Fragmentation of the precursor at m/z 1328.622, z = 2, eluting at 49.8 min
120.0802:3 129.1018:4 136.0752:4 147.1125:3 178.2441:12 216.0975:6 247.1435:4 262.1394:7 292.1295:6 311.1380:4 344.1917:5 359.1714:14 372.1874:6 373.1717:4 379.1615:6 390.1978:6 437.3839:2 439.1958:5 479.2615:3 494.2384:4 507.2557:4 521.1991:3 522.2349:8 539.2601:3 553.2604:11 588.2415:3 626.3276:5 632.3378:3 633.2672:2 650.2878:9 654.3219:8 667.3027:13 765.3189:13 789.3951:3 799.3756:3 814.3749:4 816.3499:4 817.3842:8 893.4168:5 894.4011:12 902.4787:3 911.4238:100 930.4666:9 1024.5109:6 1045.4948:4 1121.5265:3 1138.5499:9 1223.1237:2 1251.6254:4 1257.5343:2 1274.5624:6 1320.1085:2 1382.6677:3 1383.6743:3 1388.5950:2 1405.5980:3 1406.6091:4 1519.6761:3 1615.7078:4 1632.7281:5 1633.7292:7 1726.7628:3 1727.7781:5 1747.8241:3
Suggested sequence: KSQYFYIDNDMINIPFNYQDK - 99%
Matched intensity: 89%; Cleavages seen: 17 of 20; Measured neutral mass: 2655.229 Da; Order taken from the database: K1-Q3, N9-D10
Annotated peaks:
147.1125	y1
262.1394	y2
390.1978	y3
553.2604	y4
667.3027	y5
814.3749	y6
911.4238	y7
1024.5109	y8
1138.5499	y9
1251.6254	y10
626.3276	y10^2+
1382.6677	y11
1726.7628	y14
344.1917	b3
507.2557	b4
654.3219	b5
817.3842	b6
930.4666	b7
1045.4948	b8
1274.5624	b10
1405.5980	b11
1632.7281	b13
129.1018	y1-18
372.1874	y3-18
373.1717	y3-17
893.4168	y7-18
894.4011	y7-17
1121.5265	y9-17
799.3756	b6-18
1257.5343	b10-17
1388.5950	b11-17
1615.7078	b13-17
479.2615	a4
789.3951	a6
902.4787	a7
1320.1085	p-17^2+
216.0975	int SQ
292.1295	int QY
311.1380	int YF
359.1714	int MIN
379.1615	int SQY
439.1958	int QYF
521.1991	int NYQD
522.2349	int PFNY
650.2878	int PFNYQ
765.3189	int PFNYQD
120.0802	imm F
136.0752	imm Y
1383.6743	y11 isotope
1406.6091	b11 isotope
1633.7292	b13 isotope
1727.7781	y14 isotope

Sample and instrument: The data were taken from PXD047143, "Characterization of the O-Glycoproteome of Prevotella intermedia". The biological material was derived from Prevotella intermedia ATCC 25611 = DSM 20706. The sample: strain: ATCC 25611. The protease here was trypsin. Spectra from Orbitrap Fusion Lumos.